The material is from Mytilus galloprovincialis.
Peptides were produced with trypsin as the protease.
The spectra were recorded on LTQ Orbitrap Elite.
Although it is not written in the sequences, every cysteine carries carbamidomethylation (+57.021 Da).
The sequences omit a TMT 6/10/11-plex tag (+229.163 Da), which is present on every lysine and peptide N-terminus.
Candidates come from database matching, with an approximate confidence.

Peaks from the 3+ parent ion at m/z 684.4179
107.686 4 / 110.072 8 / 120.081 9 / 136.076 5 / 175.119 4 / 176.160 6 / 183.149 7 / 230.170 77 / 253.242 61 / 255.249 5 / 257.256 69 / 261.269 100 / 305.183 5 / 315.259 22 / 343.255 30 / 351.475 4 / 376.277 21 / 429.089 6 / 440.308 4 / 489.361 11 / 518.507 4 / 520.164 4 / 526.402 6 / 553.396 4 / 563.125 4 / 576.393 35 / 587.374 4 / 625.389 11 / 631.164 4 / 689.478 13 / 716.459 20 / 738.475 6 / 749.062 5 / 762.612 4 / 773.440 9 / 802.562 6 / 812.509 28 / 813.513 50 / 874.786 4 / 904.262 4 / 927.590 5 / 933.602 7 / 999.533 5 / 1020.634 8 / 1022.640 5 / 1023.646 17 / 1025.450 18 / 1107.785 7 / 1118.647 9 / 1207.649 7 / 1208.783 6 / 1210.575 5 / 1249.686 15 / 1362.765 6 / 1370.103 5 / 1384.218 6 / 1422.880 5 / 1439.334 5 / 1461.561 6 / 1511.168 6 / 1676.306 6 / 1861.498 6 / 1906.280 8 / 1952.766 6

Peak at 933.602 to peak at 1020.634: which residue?
With a residue mass of 87.032, serine (S) matches the gap of 87.032.

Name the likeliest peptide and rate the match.
1) LKDDTSMLISLK, high

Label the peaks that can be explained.
230.170 tag ion, 576.393 y3, 343.255 b1, 315.259 a1, 376.277 y1, 1249.686 b7, 689.478 y4, 489.361 y2, 1118.647 b6, 773.440 b10-17^2, 1020.634 y7, 933.602 y6, 1362.765 b8, 802.562 y5

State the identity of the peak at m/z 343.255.
m/z 343.255 = b1; the first residue (L), charge 1+.

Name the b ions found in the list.
b1, b6, b7 and b8.

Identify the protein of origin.
Tripartite motif-containing protein 36 (MGAL_10B038117, A0A8B6FRK6), residues 209 to 220.